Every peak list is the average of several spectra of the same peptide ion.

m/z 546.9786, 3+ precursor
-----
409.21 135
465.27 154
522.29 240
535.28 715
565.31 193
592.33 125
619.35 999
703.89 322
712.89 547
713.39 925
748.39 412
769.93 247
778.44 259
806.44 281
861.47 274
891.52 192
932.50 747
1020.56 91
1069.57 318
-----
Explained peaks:
619.35	y5
713.39	y12^2+ iso1
932.50	y8
535.28	y9^2+
712.89	y12^2+
748.39	y6
703.89	y12-H2O^2+
1069.57	y9
861.47	y7
778.44	b7
522.29	y4
891.52	b8
409.21	y3
1020.56	b9
Leading candidate: TLEILHALEPLAYR [very high]
Mods: none; Formula: C76H123N19O21; Calculated mass: 1637.9141 Da; Intensity explained: 86%

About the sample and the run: Species: Zea mays. Precursor fragmentation: CID.